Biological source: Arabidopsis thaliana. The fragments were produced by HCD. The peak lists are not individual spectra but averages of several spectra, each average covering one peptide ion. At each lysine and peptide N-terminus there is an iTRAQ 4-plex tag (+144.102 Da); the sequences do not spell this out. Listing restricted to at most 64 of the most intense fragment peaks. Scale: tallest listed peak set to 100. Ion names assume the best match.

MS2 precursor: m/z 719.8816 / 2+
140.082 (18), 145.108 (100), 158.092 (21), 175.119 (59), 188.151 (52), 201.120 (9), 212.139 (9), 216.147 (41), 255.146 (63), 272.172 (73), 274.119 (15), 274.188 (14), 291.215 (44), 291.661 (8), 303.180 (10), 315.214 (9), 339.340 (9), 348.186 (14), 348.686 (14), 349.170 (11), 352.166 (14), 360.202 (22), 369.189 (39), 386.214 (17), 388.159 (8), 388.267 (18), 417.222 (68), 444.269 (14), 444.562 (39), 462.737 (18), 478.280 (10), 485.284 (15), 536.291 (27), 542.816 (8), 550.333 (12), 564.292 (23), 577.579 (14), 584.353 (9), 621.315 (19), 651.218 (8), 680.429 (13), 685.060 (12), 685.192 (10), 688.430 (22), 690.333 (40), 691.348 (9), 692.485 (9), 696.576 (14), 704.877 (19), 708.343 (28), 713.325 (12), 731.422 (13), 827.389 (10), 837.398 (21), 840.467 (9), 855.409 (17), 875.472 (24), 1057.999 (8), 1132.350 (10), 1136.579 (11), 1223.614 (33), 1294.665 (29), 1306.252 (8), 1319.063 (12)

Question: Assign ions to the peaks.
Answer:
- 145.11: cleaved tag
- 158.09: y1-NH3
- 175.12: y1
- 188.15: a1
- 216.15: b1
- 255.15: y2-NH3
- 272.17: y2
- 303.18: b2
- 360.20: b3
- 369.19: y3-NH3
- 386.21: y3
- 417.22: b4
- 485.28: y4
- 536.29: a5
- 564.29: b5
- 584.35: y5
- 621.32: b6
- 690.33: b7-H2O
- 708.34: b7
- 731.42: y6
- 837.40: b8-H2O
- 855.41: b8
- 875.47: y8
- 1136.58: y11
- 1223.61: y12

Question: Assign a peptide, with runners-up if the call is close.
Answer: ASGGFGSFVVNPR
Match confidence: 0.99

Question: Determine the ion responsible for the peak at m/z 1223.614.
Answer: The signal at m/z 1223.614 corresponds to y12, namely the last 12 residues (SGGFGSFVVNPR), charge 1+.

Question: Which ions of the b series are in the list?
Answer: b1, b2, b3, b4, b5, b6, b7 and b8.

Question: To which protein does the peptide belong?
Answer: Monocopper oxidase-like protein SKU5 (SKU5, Q9SU40), residues 132 to 144.

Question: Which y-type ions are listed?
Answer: y1, y2, y3, y4, y5, y6, y8, y11 and y12.